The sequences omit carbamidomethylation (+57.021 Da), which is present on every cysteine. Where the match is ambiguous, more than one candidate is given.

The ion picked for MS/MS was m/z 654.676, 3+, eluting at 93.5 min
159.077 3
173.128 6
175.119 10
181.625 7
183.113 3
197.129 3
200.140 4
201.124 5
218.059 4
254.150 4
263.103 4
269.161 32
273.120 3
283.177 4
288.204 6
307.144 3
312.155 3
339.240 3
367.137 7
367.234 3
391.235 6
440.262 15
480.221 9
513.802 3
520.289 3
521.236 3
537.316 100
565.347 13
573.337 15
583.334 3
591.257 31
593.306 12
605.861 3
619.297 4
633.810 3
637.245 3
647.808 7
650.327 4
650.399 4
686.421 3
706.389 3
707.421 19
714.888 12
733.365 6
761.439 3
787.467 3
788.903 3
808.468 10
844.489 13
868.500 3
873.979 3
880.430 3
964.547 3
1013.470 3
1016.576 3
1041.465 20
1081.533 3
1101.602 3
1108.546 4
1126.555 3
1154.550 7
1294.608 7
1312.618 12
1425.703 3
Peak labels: no ion series assigned
Match: not identified

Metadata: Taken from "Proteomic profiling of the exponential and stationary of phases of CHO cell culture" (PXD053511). Sample species: Cricetulus griseus. Cleaved with trypsin. Fragment spectra were generated by HCD and measured on Orbitrap Eclipse.